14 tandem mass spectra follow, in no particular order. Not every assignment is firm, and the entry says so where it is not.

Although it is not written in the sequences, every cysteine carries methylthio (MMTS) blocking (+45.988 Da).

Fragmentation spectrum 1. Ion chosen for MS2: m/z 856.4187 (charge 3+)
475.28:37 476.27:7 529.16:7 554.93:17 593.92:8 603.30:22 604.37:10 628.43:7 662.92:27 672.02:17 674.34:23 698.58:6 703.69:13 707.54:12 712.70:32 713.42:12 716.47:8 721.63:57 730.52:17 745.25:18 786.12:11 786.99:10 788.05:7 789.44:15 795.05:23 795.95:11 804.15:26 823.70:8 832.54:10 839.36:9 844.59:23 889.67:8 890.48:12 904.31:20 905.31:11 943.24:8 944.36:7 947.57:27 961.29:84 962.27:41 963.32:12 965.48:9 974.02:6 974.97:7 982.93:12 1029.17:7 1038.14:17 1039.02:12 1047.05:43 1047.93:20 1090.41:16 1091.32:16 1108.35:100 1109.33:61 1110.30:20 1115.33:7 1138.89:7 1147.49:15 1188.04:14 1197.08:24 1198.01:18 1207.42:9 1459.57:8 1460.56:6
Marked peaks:
  475.28 y4
  603.30 y5
  674.34 y6
  789.44 y7
  904.31 y8
  961.29 y9
  1108.35 y10
  554.93 y10^2
  1207.42 y11
  745.25 b7
  1115.33 b11
  593.92 b12^2
  1459.57 b15
  730.52 b15^2
  804.15 b16^2
  832.54 b17^2
  889.67 b18^2
  947.57 b19^2
  982.93 b20^2
  1047.05 b21^2
  1147.49 b23^2
  1197.08 b24^2
  943.24 y9-18
  1091.32 y10-17
  628.43 b13-18^2
  795.05 b16-18^2
  974.02 b20-18^2
  1038.14 b21-18^2
  1188.04 b24-18^2
  721.63 b15-18^2 or b15-17^2
  1090.41 b22^2 or y10-18
  476.27 y4 isotope
  604.37 y5 isotope
  905.31 y8 isotope
  962.27 y9 isotope
  1109.33 y10 isotope
  1460.56 b15 isotope
Ranked matches:
- LNNTSSKPSSVASSVFGDDAQSNVR	99%
Elemental formula: C105H171N33O42; Mass error: +3.2 ppm; Share of listed intensity explained: 71%; Backbone bonds with an ion: 13 of 24; Source protein: dihydropyrimidinase (BEMITA_LOCUS10538, A0A9P0AHJ5)

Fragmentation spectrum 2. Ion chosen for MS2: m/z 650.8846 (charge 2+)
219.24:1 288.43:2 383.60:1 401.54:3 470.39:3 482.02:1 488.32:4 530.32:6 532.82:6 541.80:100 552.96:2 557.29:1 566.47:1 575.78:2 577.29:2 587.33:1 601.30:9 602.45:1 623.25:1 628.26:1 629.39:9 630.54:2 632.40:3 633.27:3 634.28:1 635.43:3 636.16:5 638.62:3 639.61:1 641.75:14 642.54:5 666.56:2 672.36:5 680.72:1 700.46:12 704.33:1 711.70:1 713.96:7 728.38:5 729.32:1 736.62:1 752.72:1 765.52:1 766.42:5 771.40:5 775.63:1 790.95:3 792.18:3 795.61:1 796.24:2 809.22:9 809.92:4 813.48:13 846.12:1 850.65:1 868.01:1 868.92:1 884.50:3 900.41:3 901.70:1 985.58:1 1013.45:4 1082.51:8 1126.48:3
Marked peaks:
  530.32 y4
  629.39 y5
  700.46 y6
  813.48 y7
  884.50 y8
  1082.51 y10
  541.80 y10^2
  577.29 y11^2
  488.32 b5
  601.30 b6
  672.36 b7
  771.40 b8
  900.41 b9
  1013.45 b10
  1126.48 b11
  532.82 y10-18^2
  641.75 precursor-18^2
  602.45 b6 isotope
  630.54 y5 isotope
Ranked matches:
- FAPTAIAVELLR	99%
Elemental formula: C61H101N15O16; Mass error: -0.3 ppm; Share of listed intensity explained: 67%; Backbone bonds with an ion: 10 of 11; Source protein: N(4)-(beta-N-acetylglucosaminyl)-L-asparaginase (BEMITA_LOCUS8258, A0A9P0AF73)

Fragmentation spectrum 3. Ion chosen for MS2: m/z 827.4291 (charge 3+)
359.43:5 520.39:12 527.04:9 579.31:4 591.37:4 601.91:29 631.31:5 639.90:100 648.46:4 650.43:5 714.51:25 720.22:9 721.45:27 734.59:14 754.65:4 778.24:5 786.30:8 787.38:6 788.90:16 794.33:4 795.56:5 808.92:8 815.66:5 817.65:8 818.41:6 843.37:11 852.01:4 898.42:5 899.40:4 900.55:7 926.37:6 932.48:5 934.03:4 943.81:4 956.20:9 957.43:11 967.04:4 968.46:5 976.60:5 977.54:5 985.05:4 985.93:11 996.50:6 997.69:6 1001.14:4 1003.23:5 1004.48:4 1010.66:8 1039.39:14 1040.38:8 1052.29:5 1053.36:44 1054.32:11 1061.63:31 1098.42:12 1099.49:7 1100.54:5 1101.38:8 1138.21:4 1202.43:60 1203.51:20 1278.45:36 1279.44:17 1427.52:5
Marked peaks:
  786.30 y7
  843.37 y8
  956.20 y9
  1053.36 y10
  527.04 y10^2
  591.37 y11^2
  1278.45 y12
  639.90 y12^2
  721.45 y13^2
  926.37 b9
  520.39 b10^2
  1202.43 b11
  601.91 b11^2
  650.43 b12^2
  1427.52 b13
  714.51 b13^2
  1061.63 b20^2
  1039.39 b10 or y19^2
  1101.38 b21-17^2 or b21-18^2
  1054.32 y10 isotope
  1203.51 b11 isotope
  1279.44 y12 isotope
Ranked matches:
- APHPQPGQLLYPQPLGPMAQPDK	99%
Elemental formula: C113H174N30O31S; Mass error: -1.1 ppm; Share of listed intensity explained: 66%; Backbone bonds with an ion: 9 of 22; Source protein: Uncharacterized protein (BEMITA_LOCUS10395, A0A9P0G2P0)

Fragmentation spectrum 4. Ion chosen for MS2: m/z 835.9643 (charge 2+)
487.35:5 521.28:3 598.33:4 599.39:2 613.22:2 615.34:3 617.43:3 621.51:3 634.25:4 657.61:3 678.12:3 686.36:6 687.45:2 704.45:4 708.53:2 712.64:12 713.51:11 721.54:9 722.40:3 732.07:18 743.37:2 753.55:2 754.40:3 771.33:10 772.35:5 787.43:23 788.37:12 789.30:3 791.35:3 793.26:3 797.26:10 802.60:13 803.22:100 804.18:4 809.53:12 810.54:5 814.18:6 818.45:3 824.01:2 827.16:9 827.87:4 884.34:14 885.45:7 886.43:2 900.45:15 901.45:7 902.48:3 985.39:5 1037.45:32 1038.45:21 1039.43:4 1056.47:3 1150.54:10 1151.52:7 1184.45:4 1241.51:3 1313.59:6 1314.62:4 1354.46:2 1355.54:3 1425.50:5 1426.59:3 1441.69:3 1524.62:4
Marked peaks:
  487.35 y5
  615.34 y6
  686.36 y7
  787.43 y8
  900.45 y9
  1037.45 y10
  1150.54 y11
  1313.59 y12
  1441.69 y13
  721.54 y13^2
  521.28 b4
  634.25 b5
  771.33 b6
  884.34 b7
  985.39 b8
  1056.47 b9
  1184.45 b10
  1241.51 b11
  1524.62 b14
  598.33 y6-17
  754.40 b6-17
  743.37 a6
  827.16 precursor-18^2
  687.45 y7 isotope
  772.35 b6 isotope
  788.37 y8 isotope
  885.45 b7 isotope
  901.45 y9 isotope
  1151.52 y11 isotope
  1314.62 y12 isotope
Ranked matches:
- TQQYLHITAQGLAVK	99%
Elemental formula: C75H123N21O22; Mass error: -0.7 ppm; Share of listed intensity explained: 44%; Backbone bonds with an ion: 11 of 14; Source protein: Carboxylic ester hydrolase (BEMITA_LOCUS12738, A0A9P0ALL6)

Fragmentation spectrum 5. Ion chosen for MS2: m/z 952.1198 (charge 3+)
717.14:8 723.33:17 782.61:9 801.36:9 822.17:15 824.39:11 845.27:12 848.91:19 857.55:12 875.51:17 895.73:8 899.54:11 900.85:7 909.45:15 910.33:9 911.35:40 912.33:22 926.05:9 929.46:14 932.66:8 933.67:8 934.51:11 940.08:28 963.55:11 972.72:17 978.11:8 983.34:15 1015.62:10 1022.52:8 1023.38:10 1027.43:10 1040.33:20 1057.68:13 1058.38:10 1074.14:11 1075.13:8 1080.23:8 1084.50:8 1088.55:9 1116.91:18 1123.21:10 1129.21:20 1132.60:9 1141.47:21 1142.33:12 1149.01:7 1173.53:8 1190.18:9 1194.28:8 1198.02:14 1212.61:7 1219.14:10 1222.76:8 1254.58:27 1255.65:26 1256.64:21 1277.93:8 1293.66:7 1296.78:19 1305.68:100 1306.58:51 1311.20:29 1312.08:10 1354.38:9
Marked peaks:
  723.33 y6
  824.39 y7
  911.35 y8
  1040.33 y9
  1141.47 y10
  1212.61 y11
  1027.43 y19^2
  1149.01 y21^2
  1277.93 y23^2
  801.36 b7
  929.46 b8
  857.55 b16^2
  972.72 b18^2
  1198.02 b22^2
  1254.58 b23^2
  1311.20 b24^2
  1023.38 y9-17
  963.55 y18^2 or b18-18^2
  912.33 y8 isotope
  1142.33 y10 isotope
Ranked matches:
- IVSEENEKPGSVIMEATESTCNILSK	99%
Elemental formula: C118H200N30O45S3; Mass error: -2.5 ppm; Share of listed intensity explained: 33%; Backbone bonds with an ion: 13 of 25; Source protein: Uncharacterized protein (BEMITA_LOCUS8825, A0A9P0AC85)

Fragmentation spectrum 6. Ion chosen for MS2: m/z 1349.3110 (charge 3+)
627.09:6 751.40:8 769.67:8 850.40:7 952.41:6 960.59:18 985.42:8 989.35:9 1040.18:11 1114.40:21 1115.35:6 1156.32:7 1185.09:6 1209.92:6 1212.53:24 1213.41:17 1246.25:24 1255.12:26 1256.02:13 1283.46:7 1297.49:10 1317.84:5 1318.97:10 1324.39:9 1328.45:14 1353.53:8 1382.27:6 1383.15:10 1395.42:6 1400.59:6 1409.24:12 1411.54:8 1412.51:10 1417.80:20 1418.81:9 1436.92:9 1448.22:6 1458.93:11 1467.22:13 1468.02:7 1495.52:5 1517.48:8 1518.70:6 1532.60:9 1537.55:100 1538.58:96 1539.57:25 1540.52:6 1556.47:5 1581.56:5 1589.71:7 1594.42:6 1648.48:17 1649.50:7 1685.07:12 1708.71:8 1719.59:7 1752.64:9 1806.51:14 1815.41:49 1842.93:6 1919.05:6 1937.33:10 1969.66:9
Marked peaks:
  751.40 y7
  850.40 y8
  1114.40 y10
  1537.55 y14
  960.59 y18^2
  989.35 y19^2
  1382.27 y26^2
  1417.80 y27^2
  1467.22 y28^2
  985.42 b9
  1212.53 b11
  1283.46 b12
  1411.54 b13
  1255.12 b24^2
  1648.48 b31^2
  1324.39 y12-17
  1589.71 b30-18^2
  1246.25 y23^2 or b24-18^2
  1115.35 y10 isotope
  1538.58 y14 isotope
Ranked matches:
- NFGVPNNEIQVAQGSYSYTGPDGIPVQVTYVADEGGFR	90%
Elemental formula: C180H265N47O60; Mass error: -0.4 ppm; Share of listed intensity explained: 50%; Backbone bonds with an ion: 11 of 37; Source protein: Cuticular protein (BEMITA_LOCUS6318, A0A9P0F3F1)

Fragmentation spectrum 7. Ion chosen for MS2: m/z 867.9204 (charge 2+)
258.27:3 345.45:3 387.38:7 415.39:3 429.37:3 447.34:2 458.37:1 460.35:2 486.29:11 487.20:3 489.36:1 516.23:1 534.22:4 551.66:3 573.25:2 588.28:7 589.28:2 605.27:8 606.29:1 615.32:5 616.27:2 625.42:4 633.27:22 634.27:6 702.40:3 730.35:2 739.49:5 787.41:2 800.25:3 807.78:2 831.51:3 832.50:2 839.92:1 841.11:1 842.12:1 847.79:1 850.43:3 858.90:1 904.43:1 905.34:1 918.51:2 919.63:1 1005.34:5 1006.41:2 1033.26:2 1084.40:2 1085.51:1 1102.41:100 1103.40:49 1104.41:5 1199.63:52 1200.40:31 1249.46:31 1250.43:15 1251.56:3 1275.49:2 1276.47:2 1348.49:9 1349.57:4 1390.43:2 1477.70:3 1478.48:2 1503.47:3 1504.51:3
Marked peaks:
  460.35 y4
  573.25 y5
  831.51 y7
  1102.41 y10
  551.66 y10^2
  1249.46 y11
  625.42 y11^2
  1348.49 y12
  1477.70 y13
  739.49 y13^2
  258.27 b2
  486.29 b4
  633.27 b5
  730.35 b6
  1033.26 b9
  1275.49 b11
  1503.47 b13
  615.32 b5-18
  605.27 a5
  487.20 b4 isotope
  616.27 b5-18 isotope
  634.27 b5 isotope
  1103.40 y10 isotope
  1250.43 y11 isotope
  1276.47 b11 isotope
  1349.57 y12 isotope
  1504.51 b13 isotope
Ranked matches:
- AWEVFPSSEELDIGR	99%
Elemental formula: C78H115N19O26; Mass error: +0.1 ppm; Share of listed intensity explained: 65%; Backbone bonds with an ion: 10 of 14

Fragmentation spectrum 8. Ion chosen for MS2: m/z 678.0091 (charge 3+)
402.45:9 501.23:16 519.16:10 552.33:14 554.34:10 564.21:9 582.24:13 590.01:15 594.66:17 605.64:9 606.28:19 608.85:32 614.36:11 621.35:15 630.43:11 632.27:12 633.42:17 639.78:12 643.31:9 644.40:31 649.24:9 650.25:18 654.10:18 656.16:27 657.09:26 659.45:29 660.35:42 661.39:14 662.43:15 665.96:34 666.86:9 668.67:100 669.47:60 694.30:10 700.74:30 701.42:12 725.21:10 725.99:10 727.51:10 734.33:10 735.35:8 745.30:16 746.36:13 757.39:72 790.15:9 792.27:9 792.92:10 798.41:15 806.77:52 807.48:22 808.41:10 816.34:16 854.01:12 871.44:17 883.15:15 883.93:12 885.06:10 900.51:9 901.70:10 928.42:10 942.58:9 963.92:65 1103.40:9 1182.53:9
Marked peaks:
  519.16 y5
  632.27 y6
  745.30 y7
  816.34 y8
  1103.40 b13
  552.33 b13^2
  608.85 b14^2
  644.40 b15^2
  700.74 b16^2
  757.39 b17^2
  806.77 b18^2
  871.44 b19^2
  928.42 b20^2
  963.92 b21^2
  501.23 y5-18
  614.36 y6-18
Ranked matches:
- LGVGSACIGGGQGIALLVENAS	60%
- anything else	40%

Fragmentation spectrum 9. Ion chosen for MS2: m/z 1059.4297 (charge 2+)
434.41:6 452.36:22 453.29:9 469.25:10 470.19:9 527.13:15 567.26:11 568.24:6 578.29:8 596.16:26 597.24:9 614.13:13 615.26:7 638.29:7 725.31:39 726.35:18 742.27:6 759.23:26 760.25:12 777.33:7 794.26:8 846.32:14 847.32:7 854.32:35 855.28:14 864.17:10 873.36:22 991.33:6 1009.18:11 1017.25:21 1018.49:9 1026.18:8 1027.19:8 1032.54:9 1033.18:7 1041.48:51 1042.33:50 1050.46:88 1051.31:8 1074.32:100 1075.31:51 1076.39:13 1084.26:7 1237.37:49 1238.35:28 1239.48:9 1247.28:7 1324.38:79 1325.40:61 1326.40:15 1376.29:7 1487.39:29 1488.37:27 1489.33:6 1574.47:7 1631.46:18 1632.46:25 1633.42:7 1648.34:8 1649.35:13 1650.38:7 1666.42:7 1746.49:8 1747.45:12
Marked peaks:
  567.26 y5
  638.29 y6
  725.31 y7
  854.32 y8
  1017.25 y9
  1074.32 y10
  1237.37 y11
  1324.38 y12
  1487.39 y13
  1574.47 y14
  1631.46 y15
  1746.49 y16
  794.26 b7
  1666.42 b15
  527.13 b5-17
  614.13 b6-17
  777.33 b7-17
  864.17 b8-17
  1026.18 b9-18
  1027.19 b9-17
  1084.26 b10-17
  1247.28 b11-17
  1376.29 b12-17
  1648.34 b15-18
  1649.35 b15-17
  1050.46 precursor-18^2
  615.26 b6-17 isotope
  726.35 y7 isotope
  855.28 y8 isotope
  1075.31 y10 isotope
  1238.35 y11 isotope
  1325.40 y12 isotope
  1488.37 y13 isotope
  1650.38 b15-17 isotope
Ranked matches:
- QNEDGSYSYGYESADGTFK	99%
Elemental formula: C91H124N22O37; Mass error: -2.3 ppm; Share of listed intensity explained: 66%; Backbone bonds with an ion: 13 of 18; Source protein: Cuticular protein (BEMITA_LOCUS6404, A0A9P0A697)

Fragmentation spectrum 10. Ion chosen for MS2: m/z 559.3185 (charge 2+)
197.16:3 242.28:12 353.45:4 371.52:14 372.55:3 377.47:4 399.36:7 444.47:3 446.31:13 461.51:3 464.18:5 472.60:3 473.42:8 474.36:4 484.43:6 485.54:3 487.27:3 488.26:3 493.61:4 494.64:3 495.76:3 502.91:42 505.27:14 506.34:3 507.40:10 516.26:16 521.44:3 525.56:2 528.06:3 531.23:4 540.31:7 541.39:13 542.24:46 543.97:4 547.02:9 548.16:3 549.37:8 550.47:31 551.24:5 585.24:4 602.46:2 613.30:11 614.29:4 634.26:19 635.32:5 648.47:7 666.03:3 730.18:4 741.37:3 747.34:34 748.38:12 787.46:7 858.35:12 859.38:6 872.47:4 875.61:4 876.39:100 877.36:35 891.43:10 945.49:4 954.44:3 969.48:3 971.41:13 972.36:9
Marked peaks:
  505.27 y4
  634.26 y5
  747.34 y6
  876.39 y7
  502.91 y8^2
  242.28 b2
  613.30 b5
  741.37 b6
  872.47 b7
  971.41 b8
  488.26 y4-17
  858.35 y7-18
  954.44 b8-17
  550.47 precursor-18^2
  506.34 y4 isotope
  614.29 b5 isotope
  635.32 y5 isotope
  748.38 y6 isotope
  877.36 y7 isotope
  972.36 b8 isotope
Ranked matches:
- LKEIEQMVK	99%
Elemental formula: C49H88N12O15S; Mass error: +1.0 ppm; Share of listed intensity explained: 57%; Backbone bonds with an ion: 8 of 8; Source protein: Glutaredoxin-related protein 5, mitochondrial (BEMITA_LOCUS5304, A0A9P0A7B7)

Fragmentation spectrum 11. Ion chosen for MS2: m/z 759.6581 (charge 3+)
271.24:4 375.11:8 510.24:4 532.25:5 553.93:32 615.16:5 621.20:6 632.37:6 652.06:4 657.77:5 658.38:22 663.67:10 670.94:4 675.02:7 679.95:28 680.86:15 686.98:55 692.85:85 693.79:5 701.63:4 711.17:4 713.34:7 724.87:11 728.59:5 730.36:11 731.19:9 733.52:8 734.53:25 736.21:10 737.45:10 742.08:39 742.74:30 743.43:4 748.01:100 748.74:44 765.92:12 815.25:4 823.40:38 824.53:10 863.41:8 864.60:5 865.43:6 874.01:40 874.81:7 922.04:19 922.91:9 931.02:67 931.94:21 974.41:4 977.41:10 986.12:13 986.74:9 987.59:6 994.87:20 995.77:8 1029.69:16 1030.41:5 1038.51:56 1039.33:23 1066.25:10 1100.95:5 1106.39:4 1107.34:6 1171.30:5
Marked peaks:
  532.25 y4
  748.74 y6
  863.41 y7
  510.24 y9^2
  1106.39 y10
  553.93 y10^2
  679.95 y12^2
  823.40 y15^2
  874.01 y16^2
  931.02 y17^2
  994.87 y18^2
  663.67 y18^3
  1038.51 y19^2
  692.85 y19^3
  632.37 b6
  1171.30 b11
  658.38 b13^2
  1066.25 b20^2
  922.04 y17-18^2
  986.12 y18-18^2
  1029.69 y19-18^2
  271.24 b3-18
  730.36 y6-18 or b7-17
  864.60 y7 isotope
Ranked matches:
- SNSQNTDGDHDSGVDESTQRK	99%
Elemental formula: C86H137N31O42; Mass error: -0.6 ppm; Share of listed intensity explained: 51%; Backbone bonds with an ion: 13 of 20; Source protein: Microtubule-associated protein (BEMITA_LOCUS13166, A0A9P0CAF5)

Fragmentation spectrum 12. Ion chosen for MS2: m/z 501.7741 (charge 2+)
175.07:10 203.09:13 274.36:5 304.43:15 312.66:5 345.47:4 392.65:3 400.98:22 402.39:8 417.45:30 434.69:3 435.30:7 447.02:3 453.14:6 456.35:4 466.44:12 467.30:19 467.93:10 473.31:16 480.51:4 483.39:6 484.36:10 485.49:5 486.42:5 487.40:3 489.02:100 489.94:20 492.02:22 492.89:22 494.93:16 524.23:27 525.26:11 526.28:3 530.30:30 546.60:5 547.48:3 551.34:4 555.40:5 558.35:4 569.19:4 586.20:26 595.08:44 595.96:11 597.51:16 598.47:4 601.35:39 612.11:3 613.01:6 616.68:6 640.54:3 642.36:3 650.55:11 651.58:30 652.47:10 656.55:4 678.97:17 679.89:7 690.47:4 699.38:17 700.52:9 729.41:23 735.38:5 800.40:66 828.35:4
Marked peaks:
  530.30 y4
  601.35 y5
  729.41 y6
  800.40 y7
  400.98 y7^2
  466.44 y8^2
  203.09 b2
  473.31 b5
  586.20 b6
  699.38 b7
  828.35 b8
  569.19 b6-17
  175.07 y1 or a2
  492.89 precursor-18^2
  700.52 b7 isotope
Ranked matches:
- AMAQALIER	99%
Elemental formula: C42H75N13O13S; Mass error: +0.8 ppm; Share of listed intensity explained: 36%; Backbone bonds with an ion: 8 of 8; Source protein: Serine hydroxymethyltransferase (BEMITA_LOCUS4383, A0A9P0A686)

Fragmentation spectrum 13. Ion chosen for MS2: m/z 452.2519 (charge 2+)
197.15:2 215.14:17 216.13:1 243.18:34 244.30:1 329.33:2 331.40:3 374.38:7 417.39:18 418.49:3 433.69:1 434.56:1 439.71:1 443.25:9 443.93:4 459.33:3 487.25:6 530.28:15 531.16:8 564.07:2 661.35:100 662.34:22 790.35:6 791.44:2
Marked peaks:
  417.39 y4
  530.28 y5
  661.35 y6
  331.40 y6^2
  790.35 y7
  243.18 b2
  487.25 b4
  215.14 a2
  459.33 a4
  443.25 precursor-18^2
  418.49 y4 isotope
  662.34 y6 isotope
  791.44 y7 isotope
Ranked matches:
- LEMLGNVK	99%
Elemental formula: C39H70N10O12S; Mass error: -0.3 ppm; Share of listed intensity explained: 88%; Backbone bonds with an ion: 4 of 7; Source protein: Uncharacterized protein (BEMITA_LOCUS9390, A0A9P0AH94)

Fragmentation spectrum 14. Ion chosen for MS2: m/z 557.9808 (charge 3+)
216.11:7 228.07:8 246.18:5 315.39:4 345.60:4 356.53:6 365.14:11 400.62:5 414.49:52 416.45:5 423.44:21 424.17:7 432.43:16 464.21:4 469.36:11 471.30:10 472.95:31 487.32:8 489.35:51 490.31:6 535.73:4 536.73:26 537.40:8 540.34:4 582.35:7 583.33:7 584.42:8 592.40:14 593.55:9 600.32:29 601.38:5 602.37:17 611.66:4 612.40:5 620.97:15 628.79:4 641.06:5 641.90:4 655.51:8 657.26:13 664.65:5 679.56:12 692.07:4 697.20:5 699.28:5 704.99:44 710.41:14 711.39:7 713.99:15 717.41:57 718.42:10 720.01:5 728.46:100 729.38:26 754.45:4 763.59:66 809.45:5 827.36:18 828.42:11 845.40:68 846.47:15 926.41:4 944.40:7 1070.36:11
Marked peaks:
  246.18 y2
  432.43 y4
  489.35 y5
  602.37 y6
  717.41 y7
  845.40 y8
  423.44 y8^2
  944.40 y9
  472.95 y9^2
  536.73 y11^2
  628.79 y13^2
  679.56 y14^2
  216.11 b2
  487.32 b5
  600.32 b6
  657.26 b7
  728.46 b8
  365.14 b8^2
  827.36 b9
  414.49 b9^2
  1070.36 b11
  535.73 b11^2
  592.40 b12^2
  620.97 b13^2
  713.99 b15^2
  763.59 b16^2
  471.30 y5-18
  582.35 b6-18
  710.41 b8-18
  809.45 b9-18
  704.99 b15-18^2
  469.36 b10-18^2 or b5-18
  490.31 y5 isotope
  601.38 b6 isotope
  718.42 y7 isotope
  729.38 b8 isotope
  828.42 b9 isotope
  846.47 y8 isotope
Ranked matches:
- SQVTALGAVQDLGSVVK	99%
Elemental formula: C72H126N20O25; Mass error: +0.2 ppm; Share of listed intensity explained: 85%; Backbone bonds with an ion: 14 of 16; Source protein: Uncharacterized protein (BEMITA_LOCUS8091, A0A9P0AEW0)

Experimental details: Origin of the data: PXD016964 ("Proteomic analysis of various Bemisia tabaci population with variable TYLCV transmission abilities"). Origin (species): Bemisia tabaci. Sample conditions: material: whole adult insects; medium: cotton seedlings. Proteins were cut into peptides with trypsin. Tandem mass spectra were obtained on LTQ Orbitrap Velos. Fragments were measured at unit resolution, so match them within 0.5 m/z.